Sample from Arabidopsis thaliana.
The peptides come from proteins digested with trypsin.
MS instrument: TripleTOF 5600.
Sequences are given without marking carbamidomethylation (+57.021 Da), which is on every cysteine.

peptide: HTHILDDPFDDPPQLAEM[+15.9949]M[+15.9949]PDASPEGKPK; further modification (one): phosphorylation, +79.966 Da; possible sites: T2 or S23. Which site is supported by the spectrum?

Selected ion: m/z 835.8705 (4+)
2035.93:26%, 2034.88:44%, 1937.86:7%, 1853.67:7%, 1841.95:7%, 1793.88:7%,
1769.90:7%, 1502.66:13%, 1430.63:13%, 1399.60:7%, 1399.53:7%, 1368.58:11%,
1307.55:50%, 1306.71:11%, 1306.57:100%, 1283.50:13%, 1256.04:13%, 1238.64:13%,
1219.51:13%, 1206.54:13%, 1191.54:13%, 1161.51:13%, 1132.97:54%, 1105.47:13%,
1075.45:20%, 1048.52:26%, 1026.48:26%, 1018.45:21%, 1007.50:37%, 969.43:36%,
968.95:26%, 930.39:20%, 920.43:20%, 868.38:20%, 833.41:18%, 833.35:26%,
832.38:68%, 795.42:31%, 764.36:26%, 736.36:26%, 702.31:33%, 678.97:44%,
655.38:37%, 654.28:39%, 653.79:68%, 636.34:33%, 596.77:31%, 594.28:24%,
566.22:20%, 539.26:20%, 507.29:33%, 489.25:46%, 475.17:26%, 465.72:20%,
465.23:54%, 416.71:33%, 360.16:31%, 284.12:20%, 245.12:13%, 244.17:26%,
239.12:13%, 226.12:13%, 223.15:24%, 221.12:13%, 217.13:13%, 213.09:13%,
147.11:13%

The modification resides on S23; written in full, HTHILDDPFDDPPQLAEM[+15.9949]M[+15.9949]PDAS[+79.9663]PEGKPK. The modification must be on S23, not on T2, to fit b11^2 at 653.79, b7 at 832.38 and b11 at 1306.57.

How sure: 99%
Peaks accounted for: 147.11 = y1 | 226.12 = int PQ | 244.17 = y2 | 284.12 = int PDA | 360.16 = int DPF | 416.71 = b7^2 | 465.23 = b8^2 | 489.25 = b4 | 507.29 = int PPQLA | 653.79 = b11^2 | 655.38 = y6 | 678.97 = y18^3 | 702.31 = b12^2 | 795.42 = y8-98 | 832.38 = b7 | 920.43 = y17-98^2 | 968.95 = y18-98^2 | 969.43 = y17^2 | 1007.50 = y10-98 | 1026.48 = y19-98^2 | 1075.45 = y19^2 | 1105.47 = y10 | 1132.97 = y20^2 | 1191.54 = b10 | 1306.57 = b11 | 1430.63 = y13-98 | 1502.66 = y27-98^2 | 1937.86 = y17 | 2034.88 = y18